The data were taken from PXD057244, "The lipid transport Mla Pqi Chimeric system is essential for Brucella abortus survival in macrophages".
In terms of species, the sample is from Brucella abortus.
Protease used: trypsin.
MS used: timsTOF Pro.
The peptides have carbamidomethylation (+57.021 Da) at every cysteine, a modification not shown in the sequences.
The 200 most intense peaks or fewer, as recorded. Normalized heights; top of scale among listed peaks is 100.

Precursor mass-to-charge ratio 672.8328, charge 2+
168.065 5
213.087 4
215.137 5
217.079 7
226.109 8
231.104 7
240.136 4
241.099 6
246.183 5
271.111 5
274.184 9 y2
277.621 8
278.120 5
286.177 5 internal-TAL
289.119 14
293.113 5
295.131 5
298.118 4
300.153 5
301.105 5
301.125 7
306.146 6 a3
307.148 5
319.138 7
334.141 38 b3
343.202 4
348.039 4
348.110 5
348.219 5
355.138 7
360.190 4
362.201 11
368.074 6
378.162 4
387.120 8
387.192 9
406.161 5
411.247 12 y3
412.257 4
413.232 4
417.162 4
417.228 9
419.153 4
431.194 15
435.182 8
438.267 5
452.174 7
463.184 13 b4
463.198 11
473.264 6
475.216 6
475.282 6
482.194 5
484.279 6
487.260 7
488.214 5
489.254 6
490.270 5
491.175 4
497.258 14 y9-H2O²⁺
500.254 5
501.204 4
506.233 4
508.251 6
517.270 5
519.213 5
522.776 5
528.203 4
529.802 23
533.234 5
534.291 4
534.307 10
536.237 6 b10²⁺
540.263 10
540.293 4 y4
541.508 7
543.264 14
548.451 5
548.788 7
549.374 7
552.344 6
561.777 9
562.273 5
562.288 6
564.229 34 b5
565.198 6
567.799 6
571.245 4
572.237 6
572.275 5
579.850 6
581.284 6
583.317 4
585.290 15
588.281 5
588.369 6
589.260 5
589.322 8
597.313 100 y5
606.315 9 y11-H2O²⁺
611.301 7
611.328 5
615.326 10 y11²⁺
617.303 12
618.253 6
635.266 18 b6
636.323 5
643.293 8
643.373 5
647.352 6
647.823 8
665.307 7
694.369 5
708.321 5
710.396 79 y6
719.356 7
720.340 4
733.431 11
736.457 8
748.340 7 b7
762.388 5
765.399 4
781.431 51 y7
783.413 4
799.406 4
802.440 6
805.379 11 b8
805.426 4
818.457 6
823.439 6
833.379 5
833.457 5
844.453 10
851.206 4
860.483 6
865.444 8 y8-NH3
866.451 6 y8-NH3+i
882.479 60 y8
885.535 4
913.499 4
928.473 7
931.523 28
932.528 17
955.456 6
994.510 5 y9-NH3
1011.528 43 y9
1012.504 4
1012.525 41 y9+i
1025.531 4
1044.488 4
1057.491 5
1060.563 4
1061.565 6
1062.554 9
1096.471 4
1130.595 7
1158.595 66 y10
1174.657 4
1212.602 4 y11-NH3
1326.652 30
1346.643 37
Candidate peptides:
- DAFETALGEHVR, high
Monoisotopic mass: 1343.6470 Da | Precursor error: +3.0 ppm | Matched intensity: 42% | Bond coverage: 10 of 11 | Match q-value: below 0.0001 | Protein: Kinesin (BruAb1_1029, Q57DA5) | Residues: 742-753 | Species: Brucella abortus | Neutral mass: 1343.651 Da | Order not shown by the fragments: V11-R12
Probably co-isolated: AVLEAQGSILTNK/2 at m/z 672.38, with y3 362.201, b5 484.279, y5 588.369, y8 860.483, y9 931.523, y10 1060.563